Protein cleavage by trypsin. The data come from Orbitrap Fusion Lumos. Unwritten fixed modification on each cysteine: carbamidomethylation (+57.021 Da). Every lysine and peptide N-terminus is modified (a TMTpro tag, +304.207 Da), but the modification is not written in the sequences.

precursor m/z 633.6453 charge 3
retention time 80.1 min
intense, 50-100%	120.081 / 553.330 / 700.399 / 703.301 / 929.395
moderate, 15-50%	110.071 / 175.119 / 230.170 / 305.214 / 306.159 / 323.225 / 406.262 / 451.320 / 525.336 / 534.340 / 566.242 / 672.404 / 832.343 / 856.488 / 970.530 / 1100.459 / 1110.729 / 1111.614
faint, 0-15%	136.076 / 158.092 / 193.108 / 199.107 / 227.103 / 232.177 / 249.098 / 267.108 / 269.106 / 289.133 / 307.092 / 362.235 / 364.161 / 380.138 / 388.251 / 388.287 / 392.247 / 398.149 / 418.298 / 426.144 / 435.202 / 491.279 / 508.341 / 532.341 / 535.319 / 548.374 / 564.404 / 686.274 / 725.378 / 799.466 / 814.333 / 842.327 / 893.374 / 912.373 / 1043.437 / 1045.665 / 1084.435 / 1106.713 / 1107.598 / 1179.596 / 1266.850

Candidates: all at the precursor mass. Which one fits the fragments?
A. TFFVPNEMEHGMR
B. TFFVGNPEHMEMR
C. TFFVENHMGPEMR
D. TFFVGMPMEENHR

B: TFFVGNPEHMEMR.

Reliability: 99%
Annotated peaks:
m/z 553.330: b2
m/z 700.399: b3
m/z 703.301: y5
m/z 929.395: y7
m/z 120.081: imm(F)
m/z 406.262: b1
m/z 566.242: y4
m/z 672.404: a3
m/z 306.159: y2
m/z 1100.459: y9
m/z 110.071: imm(H)
m/z 175.119: y1
m/z 856.488: b5
m/z 832.343: y6
m/z 305.214: intact tag
m/z 970.530: b6
m/z 525.336: a2
m/z 799.466: b4
m/z 364.161: int PEH
m/z 269.106: int HM
m/z 380.138: int EHM-H2O
m/z 398.149: int EHM
m/z 535.319: b2-H2O
m/z 435.202: y3
m/z 199.107: int PE-CO
m/z 686.274: y5-NH3
m/z 227.103: int PE
m/z 249.098: int EH-H2O
m/z 814.333: y6-H2O
m/z 158.092: y1-NH3
m/z 267.108: int EH
m/z 289.133: y2-NH3
m/z 1179.596: b8-NH3
m/z 912.373: y7-NH3
m/z 1043.437: y8